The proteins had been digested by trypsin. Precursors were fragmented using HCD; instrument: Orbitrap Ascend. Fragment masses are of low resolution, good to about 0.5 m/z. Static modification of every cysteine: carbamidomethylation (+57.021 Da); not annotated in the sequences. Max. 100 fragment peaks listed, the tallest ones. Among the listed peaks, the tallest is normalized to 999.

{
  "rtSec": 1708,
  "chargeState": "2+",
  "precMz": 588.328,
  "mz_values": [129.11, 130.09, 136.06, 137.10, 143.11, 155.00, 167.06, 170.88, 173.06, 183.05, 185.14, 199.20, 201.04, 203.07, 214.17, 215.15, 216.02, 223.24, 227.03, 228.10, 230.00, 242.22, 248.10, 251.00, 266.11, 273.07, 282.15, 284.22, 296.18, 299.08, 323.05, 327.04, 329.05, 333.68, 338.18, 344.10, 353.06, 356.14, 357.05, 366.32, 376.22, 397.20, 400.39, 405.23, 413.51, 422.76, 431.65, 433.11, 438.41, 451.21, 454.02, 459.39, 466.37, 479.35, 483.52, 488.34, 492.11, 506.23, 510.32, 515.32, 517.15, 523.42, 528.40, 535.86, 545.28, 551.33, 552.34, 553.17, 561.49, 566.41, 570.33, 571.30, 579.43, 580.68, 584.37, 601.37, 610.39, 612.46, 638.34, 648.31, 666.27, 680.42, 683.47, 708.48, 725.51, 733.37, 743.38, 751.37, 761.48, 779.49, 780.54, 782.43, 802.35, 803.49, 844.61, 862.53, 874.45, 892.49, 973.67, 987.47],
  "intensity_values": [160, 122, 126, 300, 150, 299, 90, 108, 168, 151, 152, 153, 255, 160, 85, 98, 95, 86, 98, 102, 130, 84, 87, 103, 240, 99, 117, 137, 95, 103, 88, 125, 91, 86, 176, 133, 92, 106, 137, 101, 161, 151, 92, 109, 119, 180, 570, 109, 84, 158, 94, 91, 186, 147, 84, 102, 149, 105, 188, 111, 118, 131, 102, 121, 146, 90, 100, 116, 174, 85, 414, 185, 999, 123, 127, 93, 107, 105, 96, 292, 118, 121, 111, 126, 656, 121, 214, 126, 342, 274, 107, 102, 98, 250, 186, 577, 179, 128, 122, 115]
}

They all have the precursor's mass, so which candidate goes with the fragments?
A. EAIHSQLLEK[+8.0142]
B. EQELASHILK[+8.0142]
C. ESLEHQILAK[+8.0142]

A
b and y ions matched: 16 for A, 4 for B and 5 for C.

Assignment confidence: near certain
Fragment annotation: 137.10 y1-H2O, 155.00 y1, 173.06 a2, 183.05 b2-H2O, 201.04 b2, 284.22 y2, 296.18 b3-H2O, 397.20 y3, 431.65 y7²⁺, 451.21 b4, 510.32 y4, 579.43 prec-H2O²⁺, 638.34 y5, 648.31 b6-H2O, 666.27 b6, 725.51 y6, 761.48 b7-H2O, 779.49 b7, 780.54 b7 iso1, 862.53 y7, 874.45 b8-H2O, 892.49 b8